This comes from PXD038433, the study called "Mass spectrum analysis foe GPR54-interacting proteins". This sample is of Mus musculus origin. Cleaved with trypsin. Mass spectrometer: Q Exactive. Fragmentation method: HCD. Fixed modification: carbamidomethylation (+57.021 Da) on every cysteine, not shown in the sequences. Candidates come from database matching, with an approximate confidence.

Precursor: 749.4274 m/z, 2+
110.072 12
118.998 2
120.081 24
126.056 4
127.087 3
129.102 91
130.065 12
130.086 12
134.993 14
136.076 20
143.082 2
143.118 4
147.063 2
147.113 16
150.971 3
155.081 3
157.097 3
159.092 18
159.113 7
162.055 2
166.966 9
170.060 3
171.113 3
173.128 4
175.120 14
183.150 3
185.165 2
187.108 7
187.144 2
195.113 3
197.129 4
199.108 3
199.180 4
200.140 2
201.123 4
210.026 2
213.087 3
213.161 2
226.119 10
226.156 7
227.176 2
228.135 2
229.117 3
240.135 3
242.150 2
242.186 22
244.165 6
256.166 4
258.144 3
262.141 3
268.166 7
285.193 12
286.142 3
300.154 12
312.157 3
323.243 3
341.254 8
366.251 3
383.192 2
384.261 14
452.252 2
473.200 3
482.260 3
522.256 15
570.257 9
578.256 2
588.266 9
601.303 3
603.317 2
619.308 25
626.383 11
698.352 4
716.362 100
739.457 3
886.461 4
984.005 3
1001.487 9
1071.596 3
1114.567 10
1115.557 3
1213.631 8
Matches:
1. [Carbamyl]-LKVLDGIPPPYDK (85%)
Mods: carbamylation on the N-terminus
Molecular formula: C70H112N16O20
Calculated monoisotopic mass: 1496.8239 Da
Mass error: +10.9 ppm
Bonds covered: 10 of 12
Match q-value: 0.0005
Neutral mass: 1496.840 Da
Residues whose order the peaks leave open: G6-I7, P10-Y11
Fragment annotation: 147.11 [y1 +K], 262.14 [y2 +D], 522.26 [y4 +PY], 619.31 [y5 +P], 716.36 [y6 +P], 886.46 [y8 +GI], 1001.49 [y9 +D], 1114.57 [y10 +L], 157.10 [b1 +[Carbamyl]-L], 285.19 [b2 +K], 384.26 [b3 +V], 130.09 [y1-NH3], 601.30 [y5-H2O], 698.35 [y6-H2O], 268.17 [b2-NH3], 366.25 [b3-H2O], 129.10 [a1], 143.12 [GI-CO internal], 171.11 [GI internal], 185.17 [VL-CO internal], 195.11 [PP internal], 201.12 [LD-CO internal], 213.16 [VL internal], 229.12 [LD internal], 286.14 [LDG internal], 341.25 [KVL internal], 383.19 [DGIP internal], 473.20 [PPYD internal], 570.26 [PPPYD internal], 136.08 [imm(Y)]